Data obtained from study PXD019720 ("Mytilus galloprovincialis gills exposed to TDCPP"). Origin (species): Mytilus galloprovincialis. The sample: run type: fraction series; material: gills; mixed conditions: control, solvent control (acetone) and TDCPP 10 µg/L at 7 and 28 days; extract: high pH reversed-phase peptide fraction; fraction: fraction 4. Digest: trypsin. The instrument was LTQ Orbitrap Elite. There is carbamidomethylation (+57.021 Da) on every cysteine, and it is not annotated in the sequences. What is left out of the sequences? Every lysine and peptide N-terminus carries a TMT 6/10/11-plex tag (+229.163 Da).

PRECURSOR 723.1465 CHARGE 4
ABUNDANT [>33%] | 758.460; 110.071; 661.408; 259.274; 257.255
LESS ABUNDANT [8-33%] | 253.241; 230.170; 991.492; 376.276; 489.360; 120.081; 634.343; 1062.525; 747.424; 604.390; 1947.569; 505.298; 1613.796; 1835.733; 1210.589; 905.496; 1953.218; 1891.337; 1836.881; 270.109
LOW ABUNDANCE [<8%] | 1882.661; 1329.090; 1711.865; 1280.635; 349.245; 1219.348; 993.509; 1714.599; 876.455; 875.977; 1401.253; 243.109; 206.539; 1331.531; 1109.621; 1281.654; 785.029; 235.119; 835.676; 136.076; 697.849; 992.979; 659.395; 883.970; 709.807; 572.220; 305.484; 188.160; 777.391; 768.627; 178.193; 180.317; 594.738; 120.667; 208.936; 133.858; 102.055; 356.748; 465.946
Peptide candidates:
1) FQELEDAFAKEEVHPGDLK (0.99)
Mods: only the fixed ones | Molecular formula: C123[13C]12H208N27[15N]3O39 | Theoretical neutral mass: 2888.5529 Da | Mass error: +1.4 ppm | Share of listed intensity explained: 53% | From protein: Tyrosine--tRNA ligase (MGAL_10B057028, A0A8B6CQ86) | Location: 297-315 | Measured neutral mass: 2888.557 Da
Assigned peaks: 102.055 [imm E] | 110.071 [imm H] | 120.081 [imm F] | 230.170 [intact tag] | 235.119 [internal-HP] | 270.109 [internal-PGD] | 349.245 [a1] | 376.276 [y1] | 489.360 [y2] | 505.298 [b2] | 604.390 [y3] | 634.343 [b3] | 661.408 [y4] | 747.424 [b4] | 758.460 [y5] | 883.970 [b11++] | 991.492 [b6] | 1062.525 [b7] | 1280.635 [b9]